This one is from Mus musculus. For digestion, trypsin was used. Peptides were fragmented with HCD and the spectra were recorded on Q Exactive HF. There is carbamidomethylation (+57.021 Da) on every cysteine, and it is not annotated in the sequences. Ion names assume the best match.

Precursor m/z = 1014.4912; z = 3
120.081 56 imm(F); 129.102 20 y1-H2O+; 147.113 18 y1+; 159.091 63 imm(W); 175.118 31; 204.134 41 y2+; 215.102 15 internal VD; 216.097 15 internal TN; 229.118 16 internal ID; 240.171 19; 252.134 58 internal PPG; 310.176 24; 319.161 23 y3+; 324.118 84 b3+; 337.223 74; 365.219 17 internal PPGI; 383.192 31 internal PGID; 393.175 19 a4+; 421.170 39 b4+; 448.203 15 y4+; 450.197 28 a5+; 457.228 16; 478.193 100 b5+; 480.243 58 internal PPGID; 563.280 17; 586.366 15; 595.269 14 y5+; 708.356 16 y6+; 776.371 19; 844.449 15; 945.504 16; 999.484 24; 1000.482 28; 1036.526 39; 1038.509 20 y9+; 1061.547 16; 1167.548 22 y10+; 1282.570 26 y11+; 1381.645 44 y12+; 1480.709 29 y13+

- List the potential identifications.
  (-17.03)-QDPPGIDLTNVEWLVVDESDKLFEDGK (high, 99%)

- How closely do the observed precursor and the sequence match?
  Error -1.2 ppm vs. calculated m/z 1014.4924.